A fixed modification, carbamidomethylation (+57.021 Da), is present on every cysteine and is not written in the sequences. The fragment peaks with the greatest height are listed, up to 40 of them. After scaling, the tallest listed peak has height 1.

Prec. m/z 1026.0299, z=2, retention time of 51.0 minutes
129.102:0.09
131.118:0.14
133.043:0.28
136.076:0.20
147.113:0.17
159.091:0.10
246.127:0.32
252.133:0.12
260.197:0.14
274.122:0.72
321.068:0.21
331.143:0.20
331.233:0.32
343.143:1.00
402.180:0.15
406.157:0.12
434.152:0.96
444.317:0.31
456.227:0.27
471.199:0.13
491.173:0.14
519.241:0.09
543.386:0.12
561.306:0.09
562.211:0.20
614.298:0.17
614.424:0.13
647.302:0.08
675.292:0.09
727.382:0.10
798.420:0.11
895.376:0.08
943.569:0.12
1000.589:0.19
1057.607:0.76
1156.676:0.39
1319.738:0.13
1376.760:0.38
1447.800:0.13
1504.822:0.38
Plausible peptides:
  ICCIGAGYVGGPTMAVIALK (0.99)
Modified residues: only the fixed ones; Elemental formula: C90H151N23O25S3; Calculated mass: 2050.0414 Da; Mass error: +1.9 ppm; Cleavages seen: 16 of 19; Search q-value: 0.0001; Neutral mass: 2050.045 Da; Stretches of unproven order: I1-C2, P12-M14
Labelled peaks: 129.10 [y1-H2O], 133.04 [C(cam) immonium], 136.08 [Y immonium], 147.11 [y1], 246.13 [a2], 260.20 [y2], 274.12 [b2], 321.07 [CC internal], 331.14 [CIG internal], 331.23 [y3], 402.18 [CIGA internal], 406.16 [a3], 434.15 [b3], 444.32 [y4], 491.17 [CCIG internal], 543.39 [y5], 614.42 [y6], 647.30 [a6], 675.29 [b6], 895.38 [b8], 943.57 [y9], 1000.59 [y10], 1057.61 [y11], 1156.68 [y12], 1319.74 [y13], 1376.76 [y14], 1447.80 [y15], 1504.82 [y16]

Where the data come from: Source organism: Arabidopsis thaliana. The sample: material: anthers; time: flower stage 12-15; genotype: wild type; extract: anti-FLAG immunoprecipitation. Peptides were produced with trypsin as the protease. The instrument was LTQ, and the fragmentation method was HCD.